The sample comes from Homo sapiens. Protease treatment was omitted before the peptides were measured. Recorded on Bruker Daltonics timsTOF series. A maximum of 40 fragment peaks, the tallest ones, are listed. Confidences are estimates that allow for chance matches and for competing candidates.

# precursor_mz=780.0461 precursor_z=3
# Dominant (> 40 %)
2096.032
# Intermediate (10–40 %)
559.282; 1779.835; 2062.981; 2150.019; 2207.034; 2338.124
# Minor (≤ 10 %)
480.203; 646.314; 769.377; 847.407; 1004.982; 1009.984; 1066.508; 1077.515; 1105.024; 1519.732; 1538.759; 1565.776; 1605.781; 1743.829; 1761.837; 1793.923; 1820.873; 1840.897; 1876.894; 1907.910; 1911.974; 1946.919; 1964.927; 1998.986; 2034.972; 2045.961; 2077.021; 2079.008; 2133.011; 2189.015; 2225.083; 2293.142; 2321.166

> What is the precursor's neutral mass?
Neutral mass: 2337.116 Da; formula: (m/z − 1.00728) × 3.

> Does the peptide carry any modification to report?
Yes (acetylation on the N-terminus).

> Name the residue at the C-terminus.
Leucine or isoleucine, i.e. L/I.

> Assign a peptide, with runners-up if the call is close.
[Acetyl]-AEPSAPESKHKSSLNSSPWSGL
Probability correct: 99%

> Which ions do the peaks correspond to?
b5-H2O+ = 480.203 | y5+ = 559.282 | y6+ = 646.314 | y8+ = 847.407 | b20-H2O++ = 1066.508 | b15+ = 1605.781 | y16+ = 1743.829 | b17-H2O+ = 1761.837 | b17+ = 1779.835 | y17+ = 1840.897 | b18+ = 1876.894 | y18+ = 1911.974 | y19+ = 1998.986 | a19+ = 2034.972 | b19-NH3+ = 2045.961 | b19+ = 2062.981 | y20-NH3+ = 2079.008 | y20+ = 2096.032 | b20-NH3+ = 2133.011 | b20+ = 2150.019 | b21-H2O+ = 2189.015 | b21+ = 2207.034 | y21+ = 2225.083 | prec+ = 2338.124

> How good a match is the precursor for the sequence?
Calculation gives m/z 780.0485, hence an error of -3.1 ppm.

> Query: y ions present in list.
y5, y6, y8, y16, y17, y18, y19, y20 and y21.

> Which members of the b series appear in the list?
b15, b17, b18, b19, b20 and b21.

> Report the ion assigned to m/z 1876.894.
Identity of m/z 1876.894: b18+ - the first 18 residues (AEPSAPESKHKSSLNSSP), charge 1+.